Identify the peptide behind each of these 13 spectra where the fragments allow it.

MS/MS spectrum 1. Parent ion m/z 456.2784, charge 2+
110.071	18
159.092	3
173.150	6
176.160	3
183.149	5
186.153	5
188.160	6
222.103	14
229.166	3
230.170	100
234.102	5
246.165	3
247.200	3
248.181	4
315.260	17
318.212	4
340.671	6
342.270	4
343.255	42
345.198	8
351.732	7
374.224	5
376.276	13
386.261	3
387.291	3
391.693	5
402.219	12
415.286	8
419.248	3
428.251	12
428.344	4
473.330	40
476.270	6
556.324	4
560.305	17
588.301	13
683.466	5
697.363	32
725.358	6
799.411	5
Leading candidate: no reliable match

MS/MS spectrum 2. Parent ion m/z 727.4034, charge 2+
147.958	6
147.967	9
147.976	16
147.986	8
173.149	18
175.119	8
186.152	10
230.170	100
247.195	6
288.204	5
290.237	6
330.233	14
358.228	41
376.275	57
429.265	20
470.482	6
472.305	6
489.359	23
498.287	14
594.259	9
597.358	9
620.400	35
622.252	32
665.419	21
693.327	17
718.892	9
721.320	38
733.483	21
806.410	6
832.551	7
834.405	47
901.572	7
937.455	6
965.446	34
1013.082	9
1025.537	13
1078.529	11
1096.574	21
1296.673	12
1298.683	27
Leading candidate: none found

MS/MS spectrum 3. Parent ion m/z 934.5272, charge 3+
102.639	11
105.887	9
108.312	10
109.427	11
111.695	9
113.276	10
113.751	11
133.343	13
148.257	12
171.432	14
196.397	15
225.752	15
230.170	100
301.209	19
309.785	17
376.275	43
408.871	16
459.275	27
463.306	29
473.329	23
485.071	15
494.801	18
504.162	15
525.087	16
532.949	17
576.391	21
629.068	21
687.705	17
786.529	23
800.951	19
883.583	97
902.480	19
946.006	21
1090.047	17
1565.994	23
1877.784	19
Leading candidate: [+229.1629]-AASGPEADTSFPNSK[+229.1629]PPLLSK[+229.1629], probability 90%
Chemical formula: C117[13C]12H208N27[15N]3O38 | Precursor error: +0.7 ppm | Bond coverage: 7 of 20
Annotation:
- y(1), 376.28
- y(2), 463.31
- y(3), 576.39
- y(5), 786.53
- y(6), 883.58
- b(1), 301.21
- b(3), 459.28
- whole tag, 230.17

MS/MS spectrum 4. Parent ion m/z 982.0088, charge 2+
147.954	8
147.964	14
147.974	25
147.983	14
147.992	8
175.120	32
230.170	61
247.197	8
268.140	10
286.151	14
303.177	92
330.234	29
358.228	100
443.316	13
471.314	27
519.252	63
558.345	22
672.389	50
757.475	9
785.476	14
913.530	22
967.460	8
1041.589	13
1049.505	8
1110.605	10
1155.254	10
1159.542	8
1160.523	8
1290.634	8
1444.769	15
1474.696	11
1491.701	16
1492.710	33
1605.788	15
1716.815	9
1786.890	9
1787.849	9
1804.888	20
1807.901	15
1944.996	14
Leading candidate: unidentified

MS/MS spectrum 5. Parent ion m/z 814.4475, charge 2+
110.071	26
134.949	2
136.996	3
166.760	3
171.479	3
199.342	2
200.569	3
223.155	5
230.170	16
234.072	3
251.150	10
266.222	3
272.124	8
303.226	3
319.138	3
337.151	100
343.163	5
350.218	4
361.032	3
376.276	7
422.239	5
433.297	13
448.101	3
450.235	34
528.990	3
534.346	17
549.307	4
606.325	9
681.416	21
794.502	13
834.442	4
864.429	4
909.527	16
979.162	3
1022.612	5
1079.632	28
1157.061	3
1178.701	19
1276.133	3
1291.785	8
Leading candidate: no confident match

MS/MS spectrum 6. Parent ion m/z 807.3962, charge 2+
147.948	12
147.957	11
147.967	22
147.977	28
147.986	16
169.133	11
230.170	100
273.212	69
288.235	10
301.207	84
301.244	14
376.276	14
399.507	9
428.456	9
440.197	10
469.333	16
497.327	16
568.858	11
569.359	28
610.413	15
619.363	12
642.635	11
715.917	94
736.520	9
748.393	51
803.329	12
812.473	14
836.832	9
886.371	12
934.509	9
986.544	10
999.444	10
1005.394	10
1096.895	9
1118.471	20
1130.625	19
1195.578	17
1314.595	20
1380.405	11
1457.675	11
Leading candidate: unassigned

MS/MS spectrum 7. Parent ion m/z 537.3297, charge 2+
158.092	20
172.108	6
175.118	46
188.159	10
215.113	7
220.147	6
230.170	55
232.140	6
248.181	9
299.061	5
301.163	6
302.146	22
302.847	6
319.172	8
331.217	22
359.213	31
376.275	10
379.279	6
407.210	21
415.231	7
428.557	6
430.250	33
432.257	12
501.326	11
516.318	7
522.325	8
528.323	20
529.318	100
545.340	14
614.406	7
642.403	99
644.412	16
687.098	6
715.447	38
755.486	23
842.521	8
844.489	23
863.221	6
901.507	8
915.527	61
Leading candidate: [+229.1629]-EGLILSGR, probability 40%; alternatively [+229.1629]-GELILSGR, probability 35%
These differ by one swap of neighbours.
Annotation under the best match:
- y(1), 175.12
- y(2), 232.14
- y(3), 319.17
- y(4), 432.26
- y(5), 545.34
- y(7), 715.45
- b(1), 359.21
- b(3), 529.32
- b(4), 642.40
- b(5), 755.49
- b(6), 842.52
- y(1)-NH3, 158.09
- y(2)-NH3, 215.11
- y(3)-H2O, 301.16
- y(3)-NH3, 302.15
- y(4)-NH3, 415.23
- a(1), 331.22
- a(3), 501.33
- a(4), 614.41
- precursor-H2O²⁺, 528.32
- whole tag, 230.17

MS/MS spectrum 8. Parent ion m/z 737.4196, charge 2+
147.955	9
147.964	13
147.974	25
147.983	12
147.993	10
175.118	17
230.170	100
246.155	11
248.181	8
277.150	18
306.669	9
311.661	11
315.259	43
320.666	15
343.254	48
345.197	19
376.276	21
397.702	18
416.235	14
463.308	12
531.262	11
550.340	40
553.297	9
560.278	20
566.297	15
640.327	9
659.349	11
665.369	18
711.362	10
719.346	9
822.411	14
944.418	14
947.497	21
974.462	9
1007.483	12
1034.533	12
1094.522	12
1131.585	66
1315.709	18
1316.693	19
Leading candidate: [+229.1629]-LPSGPQDSSK[+229.1629], probability 95%
Chemical formula: C58[13C]8H110N14[15N]2O21 | Precursor error: +0.4 ppm | Bond coverage: 7 of 9
Annotation:
- y(1), 376.28
- y(2), 463.31
- y(3), 550.34
- y(4), 665.37
- y(7), 947.50
- y(8), 1034.53
- y(9), 1131.59
- y(9)²⁺, 566.30
- b(1), 343.25
- a(1), 315.26
- whole tag, 230.17

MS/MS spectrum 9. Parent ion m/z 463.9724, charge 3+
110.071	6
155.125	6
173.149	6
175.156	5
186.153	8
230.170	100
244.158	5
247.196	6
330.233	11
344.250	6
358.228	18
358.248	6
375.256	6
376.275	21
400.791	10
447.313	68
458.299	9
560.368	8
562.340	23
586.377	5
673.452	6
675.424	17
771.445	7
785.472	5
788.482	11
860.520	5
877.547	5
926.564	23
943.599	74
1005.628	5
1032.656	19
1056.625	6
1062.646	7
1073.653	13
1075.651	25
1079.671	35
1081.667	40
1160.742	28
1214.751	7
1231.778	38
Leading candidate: [+229.1629]-GAK[+229.1629]IDAK[+229.1629], probability 85%
Chemical formula: C54[13C]12H115N12[15N]3O16 | Precursor error: -0.4 ppm | Bond coverage: 5 of 6
Annotation:
- y(1), 376.28
- y(2), 447.31
- y(3), 562.34
- y(4), 675.42
- b(2), 358.23
- b(3)²⁺, 358.25
- b(5), 943.60
- b(5)-NH3, 926.56
- a(2), 330.23
- precursor-NH3³⁺, 458.30
- internal K[+229.1629]ID, 586.38
- whole tag, 230.17

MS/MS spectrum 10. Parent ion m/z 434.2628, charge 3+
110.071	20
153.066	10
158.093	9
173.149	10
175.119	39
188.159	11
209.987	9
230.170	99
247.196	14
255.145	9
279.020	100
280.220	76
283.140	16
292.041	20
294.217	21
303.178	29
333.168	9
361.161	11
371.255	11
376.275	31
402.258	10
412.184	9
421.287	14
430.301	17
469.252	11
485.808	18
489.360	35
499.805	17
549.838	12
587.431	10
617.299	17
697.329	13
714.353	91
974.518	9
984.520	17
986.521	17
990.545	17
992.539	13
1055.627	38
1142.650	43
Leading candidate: [+229.1629]-K[+229.1629]PGQEGAR, probability 90%
Chemical formula: C50[13C]8H99N15[15N]2O16 | Precursor error: +0.1 ppm | Bond coverage: 6 of 7
Annotation:
- y(1), 175.12
- y(3), 303.18
- y(6), 617.30
- y(7), 714.35
- b(1), 587.43
- b(1)²⁺, 294.22
- b(3)²⁺, 371.26
- b(5)²⁺, 499.81
- b(6), 1055.63
- y(1)-NH3, 158.09
- y(7)-NH3, 697.33
- internal PGQ, 283.14
- internal PGQE, 412.18
- whole tag, 230.17

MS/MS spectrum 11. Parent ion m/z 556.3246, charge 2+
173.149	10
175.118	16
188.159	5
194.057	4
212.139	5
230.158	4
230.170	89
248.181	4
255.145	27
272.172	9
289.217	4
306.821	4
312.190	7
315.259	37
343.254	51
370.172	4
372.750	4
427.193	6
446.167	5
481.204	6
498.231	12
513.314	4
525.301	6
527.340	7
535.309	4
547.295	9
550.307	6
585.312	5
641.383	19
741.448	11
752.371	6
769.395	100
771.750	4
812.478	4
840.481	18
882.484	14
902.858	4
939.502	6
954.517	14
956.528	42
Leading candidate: [+229.1629]-LPSNQAPR, probability 70%
Annotation:
- y(1), 175.12
- y(2), 272.17
- y(5), 585.31
- y(7), 769.40
- b(1), 343.25
- b(3), 527.34
- b(4), 641.38
- b(6), 840.48
- y(2)-NH3, 255.15
- y(7)-NH3, 752.37
- a(1), 315.26
- a(6), 812.48
- internal PSNQ, 427.19
- internal PSNQA, 498.23
- whole tag, 230.17

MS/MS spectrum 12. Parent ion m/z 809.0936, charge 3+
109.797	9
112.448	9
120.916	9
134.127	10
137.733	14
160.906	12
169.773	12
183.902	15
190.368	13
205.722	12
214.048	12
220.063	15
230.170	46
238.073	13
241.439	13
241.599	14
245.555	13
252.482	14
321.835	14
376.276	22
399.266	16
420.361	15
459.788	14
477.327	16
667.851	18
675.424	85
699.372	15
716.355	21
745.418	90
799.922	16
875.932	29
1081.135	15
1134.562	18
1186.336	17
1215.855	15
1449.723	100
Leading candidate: [+229.1629]-GK[+229.1629]GDSTNTDDVSDPTTK[+229.1629], probability 90%
Chemical formula: C92[13C]12H172N23[15N]3O39 | Precursor error: +0.0 ppm | Bond coverage: 5 of 16
Annotation:
- y(1), 376.28
- y(2), 477.33
- y(4), 675.42
- b(9)²⁺, 667.85
- b(10), 1449.72
- b(13)²⁺, 875.93
- b(10)-H2O²⁺, 716.36
- whole tag, 230.17

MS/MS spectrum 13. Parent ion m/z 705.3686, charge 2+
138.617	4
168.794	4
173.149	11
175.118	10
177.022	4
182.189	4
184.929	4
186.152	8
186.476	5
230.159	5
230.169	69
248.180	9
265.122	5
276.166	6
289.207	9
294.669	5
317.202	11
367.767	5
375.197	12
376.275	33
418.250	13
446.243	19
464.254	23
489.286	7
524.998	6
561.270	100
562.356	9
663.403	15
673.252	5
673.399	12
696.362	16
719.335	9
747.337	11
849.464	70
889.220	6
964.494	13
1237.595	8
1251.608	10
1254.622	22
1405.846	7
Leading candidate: none found

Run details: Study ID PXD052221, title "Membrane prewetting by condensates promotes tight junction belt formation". Sample organism: Canis lupus familiaris. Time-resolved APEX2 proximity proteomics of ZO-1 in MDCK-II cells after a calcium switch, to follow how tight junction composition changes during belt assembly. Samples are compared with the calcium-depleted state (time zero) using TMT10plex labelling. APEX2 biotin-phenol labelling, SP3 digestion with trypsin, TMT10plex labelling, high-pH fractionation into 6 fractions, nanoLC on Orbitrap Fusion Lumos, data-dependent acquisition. Digestion was done with trypsin. Acquisition instrument: Orbitrap Fusion Lumos.